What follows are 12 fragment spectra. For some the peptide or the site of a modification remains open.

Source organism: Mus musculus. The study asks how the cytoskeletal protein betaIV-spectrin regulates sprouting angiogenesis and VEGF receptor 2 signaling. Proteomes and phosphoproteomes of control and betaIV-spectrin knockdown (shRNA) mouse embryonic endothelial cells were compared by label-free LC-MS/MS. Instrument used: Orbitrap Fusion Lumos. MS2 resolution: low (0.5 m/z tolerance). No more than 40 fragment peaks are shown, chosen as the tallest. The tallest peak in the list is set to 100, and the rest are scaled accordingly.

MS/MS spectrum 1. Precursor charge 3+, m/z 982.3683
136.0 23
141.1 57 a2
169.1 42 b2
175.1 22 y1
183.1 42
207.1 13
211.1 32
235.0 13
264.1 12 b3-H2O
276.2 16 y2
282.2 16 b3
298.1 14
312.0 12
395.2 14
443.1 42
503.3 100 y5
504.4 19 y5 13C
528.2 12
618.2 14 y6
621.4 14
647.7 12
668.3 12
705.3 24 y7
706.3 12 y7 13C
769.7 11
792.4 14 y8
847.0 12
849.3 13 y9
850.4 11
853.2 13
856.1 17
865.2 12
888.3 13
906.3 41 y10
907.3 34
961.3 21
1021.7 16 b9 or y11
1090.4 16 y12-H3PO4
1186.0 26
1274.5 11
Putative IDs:
1. APLS(+79.97)FTNPLHS(+79.97)DDSDS(+79.97)DGGSSDGAVTR (0.15)
2. APLSFT(+79.97)NPLHS(+79.97)DDSDS(+79.97)DGGSSDGAVTR (0.15)
3. APLS(+79.97)FTNPLHSDDS(+79.97)DS(+79.97)DGGSSDGAVTR (0.10)
4. APLS(+79.97)FT(+79.97)NPLHSDDSDS(+79.97)DGGSSDGAVTR (0.10)
Localization is not certain.

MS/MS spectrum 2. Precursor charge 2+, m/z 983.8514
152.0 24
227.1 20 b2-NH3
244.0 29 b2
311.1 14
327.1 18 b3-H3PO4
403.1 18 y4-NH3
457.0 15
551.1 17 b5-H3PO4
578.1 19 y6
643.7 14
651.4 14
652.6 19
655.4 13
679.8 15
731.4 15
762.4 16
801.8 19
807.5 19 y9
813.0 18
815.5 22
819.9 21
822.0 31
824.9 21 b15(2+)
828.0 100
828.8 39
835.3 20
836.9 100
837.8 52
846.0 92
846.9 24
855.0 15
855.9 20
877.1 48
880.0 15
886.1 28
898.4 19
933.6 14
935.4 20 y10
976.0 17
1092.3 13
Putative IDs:
1. SRT(+79.97)GS(+79.97)ESS(+79.97)QTGASATSGR (0.25)
2. SRT(+79.97)GS(+79.97)ES(+79.97)SQTGASATSGR (0.15)
3. SRT(+79.97)GSES(+79.97)S(+79.97)QTGASATSGR (0.10)
4. SRTGS(+79.97)ES(+79.97)S(+79.97)QTGASATSGR (0.05)
Localization is not certain.

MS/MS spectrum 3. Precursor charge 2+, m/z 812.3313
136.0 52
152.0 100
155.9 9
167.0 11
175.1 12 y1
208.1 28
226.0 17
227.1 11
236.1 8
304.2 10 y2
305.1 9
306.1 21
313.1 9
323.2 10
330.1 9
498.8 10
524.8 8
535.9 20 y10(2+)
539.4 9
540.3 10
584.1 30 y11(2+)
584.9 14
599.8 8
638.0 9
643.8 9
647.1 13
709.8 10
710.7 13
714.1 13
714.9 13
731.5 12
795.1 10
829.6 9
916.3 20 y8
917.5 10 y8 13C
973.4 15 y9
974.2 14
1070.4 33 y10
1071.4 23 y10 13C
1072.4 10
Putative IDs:
1. DSSS(+79.97)PPGPGDLTEER (0.65)
2. DSS(+79.97)SPPGPGDLTEER (0.15)
3. DS(+79.97)SSPPGPGDLTEER (0.15)
Localization is not certain.

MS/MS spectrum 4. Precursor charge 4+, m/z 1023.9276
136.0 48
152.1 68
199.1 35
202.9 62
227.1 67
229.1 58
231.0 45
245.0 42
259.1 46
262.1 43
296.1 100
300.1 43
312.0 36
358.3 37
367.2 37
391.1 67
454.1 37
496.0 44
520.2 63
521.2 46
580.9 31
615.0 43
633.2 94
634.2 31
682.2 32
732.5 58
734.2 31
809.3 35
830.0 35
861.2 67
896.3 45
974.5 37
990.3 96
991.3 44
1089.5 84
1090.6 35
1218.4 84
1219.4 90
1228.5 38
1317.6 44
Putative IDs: unassigned

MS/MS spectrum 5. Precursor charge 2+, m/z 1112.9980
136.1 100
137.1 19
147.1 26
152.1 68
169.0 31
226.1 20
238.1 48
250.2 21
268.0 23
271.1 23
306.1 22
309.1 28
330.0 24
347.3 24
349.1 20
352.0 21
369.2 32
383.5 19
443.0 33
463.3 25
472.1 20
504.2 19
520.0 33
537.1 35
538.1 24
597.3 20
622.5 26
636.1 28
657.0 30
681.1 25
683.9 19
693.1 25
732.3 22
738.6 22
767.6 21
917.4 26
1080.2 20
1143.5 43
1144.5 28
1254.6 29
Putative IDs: not identified

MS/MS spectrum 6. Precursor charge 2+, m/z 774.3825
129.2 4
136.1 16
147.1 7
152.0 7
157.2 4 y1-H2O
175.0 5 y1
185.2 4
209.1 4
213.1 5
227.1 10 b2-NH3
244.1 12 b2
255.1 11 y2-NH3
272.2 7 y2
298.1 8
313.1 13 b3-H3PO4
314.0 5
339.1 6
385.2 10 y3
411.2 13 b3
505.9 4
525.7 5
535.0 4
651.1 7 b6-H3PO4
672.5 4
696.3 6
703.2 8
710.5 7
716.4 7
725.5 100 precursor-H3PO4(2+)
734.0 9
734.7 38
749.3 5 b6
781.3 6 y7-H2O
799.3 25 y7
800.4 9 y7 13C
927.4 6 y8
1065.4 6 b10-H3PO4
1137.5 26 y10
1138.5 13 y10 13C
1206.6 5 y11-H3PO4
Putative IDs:
1. SRS(+79.97)PLQPTSEIPR (0.99)

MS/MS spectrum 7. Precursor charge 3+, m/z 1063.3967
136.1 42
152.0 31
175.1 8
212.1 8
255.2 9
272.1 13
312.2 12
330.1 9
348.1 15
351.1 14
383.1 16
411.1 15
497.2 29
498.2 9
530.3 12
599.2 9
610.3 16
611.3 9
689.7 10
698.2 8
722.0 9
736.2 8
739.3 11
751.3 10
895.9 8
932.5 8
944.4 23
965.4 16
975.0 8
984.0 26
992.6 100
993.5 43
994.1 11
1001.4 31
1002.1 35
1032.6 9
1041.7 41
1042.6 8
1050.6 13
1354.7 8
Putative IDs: not identified

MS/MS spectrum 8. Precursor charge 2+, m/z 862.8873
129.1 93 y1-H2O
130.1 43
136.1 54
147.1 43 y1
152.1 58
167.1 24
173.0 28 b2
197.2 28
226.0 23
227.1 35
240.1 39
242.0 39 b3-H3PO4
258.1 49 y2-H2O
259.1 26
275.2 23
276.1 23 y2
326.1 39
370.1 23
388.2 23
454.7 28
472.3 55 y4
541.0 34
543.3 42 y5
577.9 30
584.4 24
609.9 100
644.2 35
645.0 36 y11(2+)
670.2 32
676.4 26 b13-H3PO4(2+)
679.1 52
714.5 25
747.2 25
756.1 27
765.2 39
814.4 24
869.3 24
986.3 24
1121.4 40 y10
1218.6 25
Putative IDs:
1. TAS(+79.97)PS(+79.97)PLRPDAPVEK (0.95)

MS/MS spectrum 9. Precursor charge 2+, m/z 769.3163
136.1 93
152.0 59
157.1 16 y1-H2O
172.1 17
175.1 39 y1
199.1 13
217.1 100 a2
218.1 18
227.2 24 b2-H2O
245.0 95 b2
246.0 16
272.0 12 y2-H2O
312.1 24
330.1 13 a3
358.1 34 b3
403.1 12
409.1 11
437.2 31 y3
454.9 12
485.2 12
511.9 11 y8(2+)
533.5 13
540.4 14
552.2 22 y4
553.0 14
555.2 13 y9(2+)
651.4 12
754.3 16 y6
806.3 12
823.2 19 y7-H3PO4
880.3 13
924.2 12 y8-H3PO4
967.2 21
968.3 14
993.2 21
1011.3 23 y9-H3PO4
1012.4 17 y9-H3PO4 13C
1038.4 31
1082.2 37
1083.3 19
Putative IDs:
1. MLLASTS(+79.97)SDDFDR (0.75)
2. MLLAST(+79.97)SSDDFDR (0.15)
3. MLLAS(+79.97)TSSDDFDR (0.05)
Localization is not certain.

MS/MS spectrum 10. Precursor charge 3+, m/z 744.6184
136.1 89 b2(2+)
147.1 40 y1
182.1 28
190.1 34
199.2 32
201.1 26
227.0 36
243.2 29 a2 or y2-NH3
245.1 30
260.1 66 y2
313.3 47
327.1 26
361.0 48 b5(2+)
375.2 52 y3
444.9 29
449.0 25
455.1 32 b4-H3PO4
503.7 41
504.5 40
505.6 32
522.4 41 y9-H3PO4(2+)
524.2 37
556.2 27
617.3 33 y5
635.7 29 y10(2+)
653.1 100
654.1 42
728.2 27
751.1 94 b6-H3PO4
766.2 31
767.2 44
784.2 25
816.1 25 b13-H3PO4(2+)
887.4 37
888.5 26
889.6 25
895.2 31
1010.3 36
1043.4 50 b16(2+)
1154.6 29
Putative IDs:
1. RNDS(+79.97)S(+79.97)ELEDLS(+79.97)ELEDLK (0.99)

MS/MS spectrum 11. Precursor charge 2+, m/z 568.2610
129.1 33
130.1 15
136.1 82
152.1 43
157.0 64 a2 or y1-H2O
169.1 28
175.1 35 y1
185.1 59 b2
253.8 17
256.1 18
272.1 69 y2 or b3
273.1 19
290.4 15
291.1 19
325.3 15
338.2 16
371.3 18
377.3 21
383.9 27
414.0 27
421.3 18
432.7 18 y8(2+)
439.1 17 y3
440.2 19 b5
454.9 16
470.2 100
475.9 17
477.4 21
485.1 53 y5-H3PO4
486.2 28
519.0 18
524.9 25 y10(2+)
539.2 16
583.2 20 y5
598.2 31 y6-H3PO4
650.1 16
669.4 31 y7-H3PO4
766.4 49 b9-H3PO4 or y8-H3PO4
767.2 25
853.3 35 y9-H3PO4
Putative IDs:
1. SPSPALSGS(+79.97)PR (0.80)
2. SPSPALS(+79.97)GSPR (0.15)
Localization is not certain.

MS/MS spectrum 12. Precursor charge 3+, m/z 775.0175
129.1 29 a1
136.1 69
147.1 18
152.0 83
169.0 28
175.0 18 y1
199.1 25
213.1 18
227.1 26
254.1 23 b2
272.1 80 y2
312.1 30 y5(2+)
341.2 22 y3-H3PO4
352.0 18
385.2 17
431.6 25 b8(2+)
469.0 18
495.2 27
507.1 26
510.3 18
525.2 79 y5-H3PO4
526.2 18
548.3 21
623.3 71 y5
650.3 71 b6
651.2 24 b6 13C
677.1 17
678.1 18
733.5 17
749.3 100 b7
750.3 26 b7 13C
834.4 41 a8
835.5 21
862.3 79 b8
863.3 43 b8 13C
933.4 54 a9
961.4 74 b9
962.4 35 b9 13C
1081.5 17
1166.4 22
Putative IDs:
1. RPPSPDVIVLS(+79.97)DSEQPSS(+79.97)PR (0.55)
2. RPPSPDVIVLSDS(+79.97)EQPSS(+79.97)PR (0.40)
Localization is not certain.